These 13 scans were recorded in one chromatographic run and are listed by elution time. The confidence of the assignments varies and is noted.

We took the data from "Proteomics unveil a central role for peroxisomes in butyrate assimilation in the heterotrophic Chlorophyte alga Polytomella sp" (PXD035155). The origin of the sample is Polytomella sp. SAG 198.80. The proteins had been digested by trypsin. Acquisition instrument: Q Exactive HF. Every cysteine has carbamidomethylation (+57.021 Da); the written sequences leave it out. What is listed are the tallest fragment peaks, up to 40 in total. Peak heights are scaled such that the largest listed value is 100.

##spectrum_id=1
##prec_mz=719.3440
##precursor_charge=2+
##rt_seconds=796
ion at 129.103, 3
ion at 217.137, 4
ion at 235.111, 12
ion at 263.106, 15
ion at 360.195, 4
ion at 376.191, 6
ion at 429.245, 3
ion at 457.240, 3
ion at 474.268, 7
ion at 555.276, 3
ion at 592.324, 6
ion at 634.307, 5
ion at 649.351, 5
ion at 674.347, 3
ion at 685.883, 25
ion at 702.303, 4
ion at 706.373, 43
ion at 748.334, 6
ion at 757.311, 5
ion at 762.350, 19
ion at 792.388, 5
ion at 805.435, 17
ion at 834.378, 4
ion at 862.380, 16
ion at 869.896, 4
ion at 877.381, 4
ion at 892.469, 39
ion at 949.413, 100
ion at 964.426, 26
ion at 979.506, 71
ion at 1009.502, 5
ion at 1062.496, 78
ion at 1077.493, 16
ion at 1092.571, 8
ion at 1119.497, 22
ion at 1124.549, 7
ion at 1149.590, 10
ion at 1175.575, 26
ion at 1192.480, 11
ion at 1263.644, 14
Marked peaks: {"y4": 474.268, "y5 +C": 634.307, "y6 +N": 748.334, "y7 +N": 862.380, "y8 +S": 949.413, "y9 +I": 1062.496, "y10 +I": 1175.575, "b2 +M(diox)V": 263.106, "b3 +I": 376.191, "b8": 964.426, "y4-NH3": 457.240, "a2": 235.111}
Likeliest peptide: M(diox)VIISNNCPTTR (confidence 0.85)
Formula: C57H100N18O21S2 | Monoisotopic mass: 1436.6752 Da | Precursor neutral mass: 1436.673 Da

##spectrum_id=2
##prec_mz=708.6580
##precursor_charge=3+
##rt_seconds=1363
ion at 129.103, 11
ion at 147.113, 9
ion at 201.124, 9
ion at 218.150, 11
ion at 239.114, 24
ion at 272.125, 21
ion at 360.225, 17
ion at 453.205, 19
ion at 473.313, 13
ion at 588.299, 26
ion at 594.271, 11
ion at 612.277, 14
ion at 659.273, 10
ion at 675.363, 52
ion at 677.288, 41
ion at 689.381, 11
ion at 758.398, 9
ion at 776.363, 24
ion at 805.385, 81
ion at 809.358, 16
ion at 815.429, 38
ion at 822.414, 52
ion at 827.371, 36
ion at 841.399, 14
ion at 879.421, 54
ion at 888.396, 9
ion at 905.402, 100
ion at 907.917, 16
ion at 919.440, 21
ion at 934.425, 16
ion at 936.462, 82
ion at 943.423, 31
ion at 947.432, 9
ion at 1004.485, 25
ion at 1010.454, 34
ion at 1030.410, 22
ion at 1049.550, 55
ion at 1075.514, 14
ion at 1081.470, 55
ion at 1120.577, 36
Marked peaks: {"y1 +K": 147.113, "y2 +A": 218.150, "y7": 805.385, "y17 2+": 907.917, "b2 +TH": 239.114, "b7": 612.277, "y1-H2O": 129.103, "y2-NH3": 201.124, "y14-H2O 2+": 776.363, "y18-H2O 2+": 934.425}
Likeliest peptide: THASASGLTENLDPNNFDAK plus a sodium ion in place of a proton (+21.982 Da), site not determined (confidence 0.40)
Precursor neutral mass: 2122.952 Da

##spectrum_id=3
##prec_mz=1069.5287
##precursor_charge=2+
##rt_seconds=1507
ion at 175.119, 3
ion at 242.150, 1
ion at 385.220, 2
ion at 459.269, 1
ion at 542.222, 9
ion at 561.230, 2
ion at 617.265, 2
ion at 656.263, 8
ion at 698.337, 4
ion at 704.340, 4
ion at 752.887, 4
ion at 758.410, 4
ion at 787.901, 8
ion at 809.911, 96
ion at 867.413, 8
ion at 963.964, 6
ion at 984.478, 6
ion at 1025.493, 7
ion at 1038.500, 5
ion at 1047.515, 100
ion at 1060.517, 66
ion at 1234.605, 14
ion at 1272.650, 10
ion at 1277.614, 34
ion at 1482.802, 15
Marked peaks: {"y1 +R": 175.119, "y4 +GNL": 459.269, "y7 +PTT": 758.410, "y13": 1272.650, "y15 +PI": 1482.802, "y17 2+ +D(na)N": 867.413, "y19 2+ +AY": 984.478, "b3 +AVA": 242.150, "b5 +YD(na)": 542.222, "b6 +N": 656.263, "y3-NH3": 385.220, "y20-NH3 2+": 1025.493, "precursor-H2O 2+": 1060.517}
Likeliest peptide: AVAYDNPIPGSTATPTTGNLR + a sodium ion in place of a proton (+21.982 Da) (site open) (confidence 0.40)
Precursor neutral mass: 2137.043 Da

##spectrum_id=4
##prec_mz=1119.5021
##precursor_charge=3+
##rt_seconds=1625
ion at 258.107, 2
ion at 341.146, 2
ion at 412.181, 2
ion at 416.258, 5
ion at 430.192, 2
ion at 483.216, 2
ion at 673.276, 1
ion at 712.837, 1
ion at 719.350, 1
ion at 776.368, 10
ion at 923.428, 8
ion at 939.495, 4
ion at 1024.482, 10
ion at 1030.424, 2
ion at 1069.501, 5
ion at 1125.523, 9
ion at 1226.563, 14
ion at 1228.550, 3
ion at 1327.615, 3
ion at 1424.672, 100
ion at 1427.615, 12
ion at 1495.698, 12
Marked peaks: {"y4": 416.258, "y7 +GMD": 719.350, "y8 +G": 776.368, "y9 +F": 923.428, "y10 +T": 1024.482, "y11 +T": 1125.523, "y12 +T": 1226.563, "y13 +T": 1327.615, "y14 +P": 1424.672, "y14 2+": 712.837, "y15 +A": 1495.698, "y29 2+": 1427.615, "b3 +AAD": 258.107, "b5 +AT": 430.192, "b8 +AGD": 673.276, "b5-H2O": 412.181, "b6-H2O": 483.216}
Likeliest peptide: AADATAGDVEGEEGSDKANAAPTTTTFGGMDGLAR selected as M+2 (confidence 0.85) or AADATAGDVEGEEGSDKAN(deam)AAPTTTTFGGMDGLAR selected as M+1 (confidence 0.05)
Formula: C136H216N40O57S | Monoisotopic mass: 3353.4954 Da | Precursor neutral mass: 3355.484 Da (M+2 peak)

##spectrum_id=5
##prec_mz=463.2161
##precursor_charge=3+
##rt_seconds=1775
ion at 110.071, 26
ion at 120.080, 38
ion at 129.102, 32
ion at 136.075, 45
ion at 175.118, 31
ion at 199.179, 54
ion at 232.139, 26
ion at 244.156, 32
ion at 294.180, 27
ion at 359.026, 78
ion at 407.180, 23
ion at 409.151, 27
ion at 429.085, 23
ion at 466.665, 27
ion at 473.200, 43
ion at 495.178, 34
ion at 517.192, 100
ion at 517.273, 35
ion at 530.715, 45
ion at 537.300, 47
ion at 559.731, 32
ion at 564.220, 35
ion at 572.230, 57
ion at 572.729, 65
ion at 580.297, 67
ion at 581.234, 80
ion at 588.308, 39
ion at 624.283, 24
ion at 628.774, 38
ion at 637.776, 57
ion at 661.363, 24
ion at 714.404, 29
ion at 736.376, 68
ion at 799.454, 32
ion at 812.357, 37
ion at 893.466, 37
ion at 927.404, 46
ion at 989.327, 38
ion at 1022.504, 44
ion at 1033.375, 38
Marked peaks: nothing assigned
Likeliest peptide: none found
Precursor neutral mass: 1386.626 Da

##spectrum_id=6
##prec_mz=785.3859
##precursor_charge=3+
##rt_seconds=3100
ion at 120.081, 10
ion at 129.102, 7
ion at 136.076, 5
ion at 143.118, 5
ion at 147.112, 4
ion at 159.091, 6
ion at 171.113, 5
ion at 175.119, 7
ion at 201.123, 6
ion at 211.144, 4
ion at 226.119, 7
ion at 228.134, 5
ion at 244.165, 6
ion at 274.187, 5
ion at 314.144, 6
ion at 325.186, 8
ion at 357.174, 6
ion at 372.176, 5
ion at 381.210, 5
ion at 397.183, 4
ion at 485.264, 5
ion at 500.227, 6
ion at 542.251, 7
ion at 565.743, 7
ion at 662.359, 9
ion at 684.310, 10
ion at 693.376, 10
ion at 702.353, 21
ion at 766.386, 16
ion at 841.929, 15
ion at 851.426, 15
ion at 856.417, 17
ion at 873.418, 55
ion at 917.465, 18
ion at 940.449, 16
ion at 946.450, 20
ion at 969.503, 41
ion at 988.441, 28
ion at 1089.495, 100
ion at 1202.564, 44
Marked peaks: {"y1 +R": 175.119, "y2 +V": 274.187, "y5 +PW(ox)E": 702.353, "y7 +GN": 873.418, "y8 +D": 988.441, "y9 +T": 1089.495, "y10 +L": 1202.564, "b3 +GQQ": 314.144, "b5 +VE": 542.251, "int QV": 228.134, "int QVE": 357.174, "imm W": 159.091}
Likeliest peptide: GQQVEVPDIWLTDGNPW(ox)EVR (confidence 0.35)
Precursor neutral mass: 2353.136 Da

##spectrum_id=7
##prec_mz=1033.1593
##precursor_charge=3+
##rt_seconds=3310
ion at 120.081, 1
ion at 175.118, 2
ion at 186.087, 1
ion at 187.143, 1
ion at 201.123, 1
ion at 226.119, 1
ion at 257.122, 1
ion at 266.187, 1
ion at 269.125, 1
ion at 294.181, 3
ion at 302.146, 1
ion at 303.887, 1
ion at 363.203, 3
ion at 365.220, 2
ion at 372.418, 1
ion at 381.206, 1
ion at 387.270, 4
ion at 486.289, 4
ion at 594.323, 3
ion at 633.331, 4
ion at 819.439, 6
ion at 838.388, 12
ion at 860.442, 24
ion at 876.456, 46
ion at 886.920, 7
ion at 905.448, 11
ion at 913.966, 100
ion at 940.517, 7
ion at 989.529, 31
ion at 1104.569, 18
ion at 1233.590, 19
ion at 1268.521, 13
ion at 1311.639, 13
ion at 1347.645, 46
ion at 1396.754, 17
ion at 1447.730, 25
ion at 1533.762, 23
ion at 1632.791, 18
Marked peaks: {"y1 +R": 175.118, "y3 +VI": 387.270, "y5 +MD": 633.331, "y7 +SV": 819.439, "y8 +G": 876.456, "y9 +L": 989.529, "y10 +D": 1104.569, "y11 +E": 1233.590, "y12 +N": 1347.645, "y14 +SV": 1533.762, "y17 2+ +PPV": 913.966, "b11": 1268.521, "y17-NH3 2+": 905.448, "a2": 187.143, "int AN": 186.087, "int PPV": 294.181, "int PPVSVN": 594.323, "imm F": 120.081}
Likeliest peptide: TLANM(ox)TCQFANPPVSVNEDLGSVMDVIR selected as M+3 (confidence 0.85)
Formula: C130H212N36O45S3 | Monoisotopic mass: 3093.4569 Da | Precursor neutral mass: 3096.456 Da (M+3 peak)

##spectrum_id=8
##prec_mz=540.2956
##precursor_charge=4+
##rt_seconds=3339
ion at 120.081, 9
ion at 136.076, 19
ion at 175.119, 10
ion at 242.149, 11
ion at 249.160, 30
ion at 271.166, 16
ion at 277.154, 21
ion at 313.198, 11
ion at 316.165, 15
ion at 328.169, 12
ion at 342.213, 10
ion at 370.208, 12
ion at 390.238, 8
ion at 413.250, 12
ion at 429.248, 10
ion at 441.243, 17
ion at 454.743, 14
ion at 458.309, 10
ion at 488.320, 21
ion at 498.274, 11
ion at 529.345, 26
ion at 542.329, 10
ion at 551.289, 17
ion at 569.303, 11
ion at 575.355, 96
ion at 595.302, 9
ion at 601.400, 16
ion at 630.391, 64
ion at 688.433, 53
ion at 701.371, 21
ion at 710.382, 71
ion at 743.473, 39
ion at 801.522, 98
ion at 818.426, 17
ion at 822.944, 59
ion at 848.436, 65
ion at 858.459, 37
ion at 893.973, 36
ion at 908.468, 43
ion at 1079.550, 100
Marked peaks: {"y1 +R": 175.119, "y4 +SLI": 488.320, "y5 +L": 601.400, "y8 +PAD(al)": 908.468, "y8 2+": 454.743, "y10 +GN": 1079.550, "y14 2+": 710.382, "b5": 370.208, "b6 +A": 441.243, "b8 +AG": 569.303, "y14-H2O 2+": 701.371, "b8-H2O": 551.289, "a5": 342.213, "a6": 413.250, "int AGL": 242.149}
Likeliest peptide: AGAGLAAGAVGALVGNPADLSLIR with an aluminium ion in place of three protons (+23.958 Da); the site is not settled (confidence 0.40)
Precursor neutral mass: 2157.153 Da

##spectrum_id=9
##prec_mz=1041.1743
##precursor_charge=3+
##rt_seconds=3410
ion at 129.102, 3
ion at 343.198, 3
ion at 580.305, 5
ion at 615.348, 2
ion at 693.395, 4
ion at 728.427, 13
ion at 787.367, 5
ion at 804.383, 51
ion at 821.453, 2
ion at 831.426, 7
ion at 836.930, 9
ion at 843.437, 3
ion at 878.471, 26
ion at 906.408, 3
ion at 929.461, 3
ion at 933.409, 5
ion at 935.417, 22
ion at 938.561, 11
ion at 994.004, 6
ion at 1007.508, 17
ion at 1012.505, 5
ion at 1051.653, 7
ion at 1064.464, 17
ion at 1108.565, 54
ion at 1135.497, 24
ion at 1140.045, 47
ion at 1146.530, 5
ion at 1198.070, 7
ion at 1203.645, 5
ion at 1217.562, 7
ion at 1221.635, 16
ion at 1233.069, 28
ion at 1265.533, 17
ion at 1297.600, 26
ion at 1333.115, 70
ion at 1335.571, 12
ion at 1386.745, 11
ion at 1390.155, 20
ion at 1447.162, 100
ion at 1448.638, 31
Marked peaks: {"y7": 804.383, "y8 +M": 935.417, "y9 +E": 1064.464, "y10 +A": 1135.497, "y12 +AE": 1335.571, "y13 +L": 1448.638, "y20 2+": 1140.045, "y22 2+ +AD": 1233.069, "y23 2+ +E": 1297.600, "y24 2+ +A": 1333.115, "y26 2+ +DI": 1447.162, "b3 +VKD": 343.198, "b15 2+": 836.930, "y7-NH3": 787.367}
Likeliest peptide: VKDIAEADFGRLELDLAEAEMPGLMACR selected as M+1 (confidence 0.90)
Formula: C133H218N36O44S3 | Monoisotopic mass: 3119.5090 Da | Precursor neutral mass: 3120.501 Da (M+1 peak)

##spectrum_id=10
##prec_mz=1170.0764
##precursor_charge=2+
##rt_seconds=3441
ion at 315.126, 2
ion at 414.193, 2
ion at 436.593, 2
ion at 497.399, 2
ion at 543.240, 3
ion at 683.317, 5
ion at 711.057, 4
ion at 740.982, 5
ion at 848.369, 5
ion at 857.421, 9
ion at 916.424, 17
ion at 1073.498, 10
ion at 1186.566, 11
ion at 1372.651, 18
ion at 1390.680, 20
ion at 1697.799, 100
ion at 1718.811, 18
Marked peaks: {"y7": 857.421, "y9 +TD": 1073.498, "y10 +L": 1186.566, "y11 +W": 1372.651, "y14 +PDI": 1697.799, "b3 +GQ(deam)Q": 315.126, "b4 +V": 414.193, "b5 +E": 543.240}
Likeliest peptide: GQ(deam)QVEVPDIWLTDGNPWEVR (confidence 0.50) or GQQ(deam)VEVPDIWLTDGNPWEVR (confidence 0.40)
Precursor neutral mass: 2338.138 Da

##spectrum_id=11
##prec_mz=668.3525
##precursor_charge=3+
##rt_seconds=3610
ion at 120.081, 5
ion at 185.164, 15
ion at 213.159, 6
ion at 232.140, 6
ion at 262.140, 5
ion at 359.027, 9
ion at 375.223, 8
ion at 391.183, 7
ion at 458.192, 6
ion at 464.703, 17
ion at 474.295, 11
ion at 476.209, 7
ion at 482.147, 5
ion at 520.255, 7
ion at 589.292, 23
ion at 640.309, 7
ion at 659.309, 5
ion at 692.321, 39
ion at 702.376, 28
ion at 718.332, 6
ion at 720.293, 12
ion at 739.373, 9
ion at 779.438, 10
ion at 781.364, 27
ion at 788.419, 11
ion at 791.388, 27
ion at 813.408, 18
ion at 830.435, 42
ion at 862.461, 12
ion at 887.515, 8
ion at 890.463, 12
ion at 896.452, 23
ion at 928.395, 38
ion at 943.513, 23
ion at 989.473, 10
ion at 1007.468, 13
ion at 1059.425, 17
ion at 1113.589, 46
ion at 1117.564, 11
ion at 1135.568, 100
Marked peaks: {"y2 +DK": 262.140, "y3 +L": 375.223, "y4 +V": 474.295, "y6 +WQ": 788.419, "y9 +PEV": 1113.589, "b2 +IV": 213.159, "b7": 692.321, "b8 +V": 791.388, "b9 +V": 890.463, "a2": 185.164, "a9": 862.461, "int PEVWQ": 640.309, "int PEVWQV": 739.373}
Likeliest peptide: IVADGVDVVPEVWQVLDK + a sodium ion in place of a proton (+21.982 Da) (site open) (confidence 0.90)
Precursor neutral mass: 2002.036 Da

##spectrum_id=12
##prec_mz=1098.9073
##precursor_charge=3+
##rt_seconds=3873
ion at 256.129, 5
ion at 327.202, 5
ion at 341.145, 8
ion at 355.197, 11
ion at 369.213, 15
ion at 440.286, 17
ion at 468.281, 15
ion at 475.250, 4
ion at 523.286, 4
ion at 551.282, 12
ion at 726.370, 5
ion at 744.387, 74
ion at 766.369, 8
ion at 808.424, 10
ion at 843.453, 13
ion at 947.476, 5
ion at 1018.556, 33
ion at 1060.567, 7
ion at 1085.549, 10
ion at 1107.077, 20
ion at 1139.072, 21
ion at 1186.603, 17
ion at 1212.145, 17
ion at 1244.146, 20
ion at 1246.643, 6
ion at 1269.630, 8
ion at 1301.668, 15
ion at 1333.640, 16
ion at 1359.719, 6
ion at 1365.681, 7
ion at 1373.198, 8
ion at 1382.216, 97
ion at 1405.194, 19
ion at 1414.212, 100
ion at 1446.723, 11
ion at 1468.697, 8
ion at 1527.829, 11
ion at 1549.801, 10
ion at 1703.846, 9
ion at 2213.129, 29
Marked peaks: nothing assigned
Likeliest peptide: no reliable match
Precursor neutral mass: 3293.700 Da

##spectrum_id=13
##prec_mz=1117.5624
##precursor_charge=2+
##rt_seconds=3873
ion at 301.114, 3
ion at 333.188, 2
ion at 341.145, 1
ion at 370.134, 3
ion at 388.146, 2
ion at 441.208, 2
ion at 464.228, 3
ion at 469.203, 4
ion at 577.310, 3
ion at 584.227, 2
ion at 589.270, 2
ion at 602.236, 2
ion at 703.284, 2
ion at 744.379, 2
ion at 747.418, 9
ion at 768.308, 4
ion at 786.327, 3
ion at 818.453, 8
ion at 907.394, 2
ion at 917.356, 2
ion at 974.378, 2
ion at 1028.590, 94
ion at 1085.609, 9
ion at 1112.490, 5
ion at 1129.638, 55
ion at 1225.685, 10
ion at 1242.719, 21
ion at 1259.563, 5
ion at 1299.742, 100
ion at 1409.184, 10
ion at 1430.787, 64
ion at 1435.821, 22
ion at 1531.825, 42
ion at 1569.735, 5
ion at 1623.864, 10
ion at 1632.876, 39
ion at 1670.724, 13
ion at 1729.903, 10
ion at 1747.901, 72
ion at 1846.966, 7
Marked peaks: {"y3 +GTR": 333.188, "y4 +M": 464.228, "y5 +I": 577.310, "y7 +GL": 747.418, "y8 +A": 818.453, "y10 +PL": 1028.590, "y11 +T": 1129.638, "y12 +L": 1242.719, "y13 +G": 1299.742, "y14 +M": 1430.787, "y15 +T": 1531.825, "y16 +T": 1632.876, "y17 +D": 1747.901, "y18 +V": 1846.966, "b3 +N(deam)GQ": 301.114, "b4 +S": 388.146, "b6 +VD": 602.236, "b7 +T": 703.284, "y12-NH3": 1225.685, "y17-H2O": 1729.903, "b4-H2O": 370.134, "b5-H2O": 469.203, "b6-H2O": 584.227, "b8-H2O": 786.327, "b9-H2O": 917.356, "b10-H2O": 974.378}
Likeliest peptide: N(deam)GQSVDTTMGLTPLAGLIMGTR (confidence 0.95)
Formula: C93H160N26O33S2 | Monoisotopic mass: 2233.1083 Da | Precursor neutral mass: 2233.110 Da